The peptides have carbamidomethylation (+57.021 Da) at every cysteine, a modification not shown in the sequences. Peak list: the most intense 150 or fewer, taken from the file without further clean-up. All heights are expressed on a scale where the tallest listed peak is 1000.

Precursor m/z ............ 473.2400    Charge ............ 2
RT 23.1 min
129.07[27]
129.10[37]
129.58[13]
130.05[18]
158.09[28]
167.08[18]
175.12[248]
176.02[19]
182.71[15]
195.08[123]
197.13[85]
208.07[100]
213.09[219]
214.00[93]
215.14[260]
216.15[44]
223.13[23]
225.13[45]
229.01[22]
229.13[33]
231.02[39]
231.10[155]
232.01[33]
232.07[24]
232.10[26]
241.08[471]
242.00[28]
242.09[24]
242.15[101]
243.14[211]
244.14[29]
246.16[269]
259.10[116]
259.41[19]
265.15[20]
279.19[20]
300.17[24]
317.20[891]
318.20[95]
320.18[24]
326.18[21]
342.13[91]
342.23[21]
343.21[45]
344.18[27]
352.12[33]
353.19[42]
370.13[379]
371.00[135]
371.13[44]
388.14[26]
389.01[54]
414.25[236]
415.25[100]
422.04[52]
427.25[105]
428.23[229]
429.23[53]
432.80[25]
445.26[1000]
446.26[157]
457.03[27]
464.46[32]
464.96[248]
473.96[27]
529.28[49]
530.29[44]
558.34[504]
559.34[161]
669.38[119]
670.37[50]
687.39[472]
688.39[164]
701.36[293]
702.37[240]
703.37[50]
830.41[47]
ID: EEELQAAR
P(correct): 0.99
Modified residues: none
Molecular formula: C38H64N12O16
Matched intensity: 68%
Bonds covered: 6 of 7
Organism: Homo sapiens
Measured neutral mass: 944.465 Da
Stretches of unproven order: none
Interpreted peaks: 445.26 y(4), 317.20 y(3), 558.34 y(5), 687.39 y(6), 241.08 b(2)-H2O, 370.13 b(3)-H2O, 246.16 y(2), 215.14 internal EL-CO, 175.12 y(1), 428.23 y(4)-NH3, 243.14 internal EL, 688.39 y(6) 13C, 559.34 y(5) 13C, 446.26 y(4) 13C, 231.10 a(2), 669.38 y(6)-H2O, 259.10 b(2), 427.25 y(4)-H2O, 242.15 internal LQ, 318.20 y(3) 13C, 429.23 y(4)-NH3 13C, 225.13 internal EL-H2O, 216.15 internal EL-CO 13C, 371.13 b(3)-H2O 13C, 229.13 y(2)-NH3, 244.14 internal EL 13C, 158.09 y(1)-NH3, 388.14 b(3), 242.09 b(2)-H2O 13C, 300.17 y(3)-NH3, 223.13 y(4)++

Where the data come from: The sample was prepared from Homo sapiens. Digestion protease: trypsin. MS2 fragmentation method: HCD.